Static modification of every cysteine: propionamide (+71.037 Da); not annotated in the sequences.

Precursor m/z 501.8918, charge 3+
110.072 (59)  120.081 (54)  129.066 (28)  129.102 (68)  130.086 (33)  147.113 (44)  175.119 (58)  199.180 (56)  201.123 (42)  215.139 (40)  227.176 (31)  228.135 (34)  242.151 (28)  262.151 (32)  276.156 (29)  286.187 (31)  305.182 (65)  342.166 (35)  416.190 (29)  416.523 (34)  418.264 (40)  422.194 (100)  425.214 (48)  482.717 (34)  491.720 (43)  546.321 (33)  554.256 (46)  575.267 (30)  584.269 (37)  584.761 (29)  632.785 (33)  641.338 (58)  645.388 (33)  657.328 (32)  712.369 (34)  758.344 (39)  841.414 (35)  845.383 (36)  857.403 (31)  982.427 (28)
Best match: (pyro)-QGAPGQHSGFEYSR
How sure: high, 99%
Modified residues: cyclisation to pyroglutamate on the N-terminus | Monoisotopic mass: 1502.6539 Da | Precursor mass error: -0.2 ppm | Intensity explained: 44% | Bond coverage: 9 of 13 | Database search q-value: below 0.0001 | Precursor neutral mass: 1502.654 Da
Fragment ions:
110.072	H immonium
120.081	F immonium
175.119	y(1)
262.151	y(2)
342.166	y(5)-18(2+)
422.194	y(11)(3+)
425.214	y(3)
482.717	y(8)-18(2+)
491.720	y(8)(2+)
554.256	y(4)
575.267	y(10)-18(2+)
584.269	y(10)(2+)
632.785	y(11)(2+)
758.344	y(6)
845.383	y(7)
982.427	y(8)

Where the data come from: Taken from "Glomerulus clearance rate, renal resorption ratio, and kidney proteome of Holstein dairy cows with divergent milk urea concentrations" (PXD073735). Sample source (organism): Bos taurus. The proteins were cleaved with trypsin. Spectrometer: Q Exactive HF.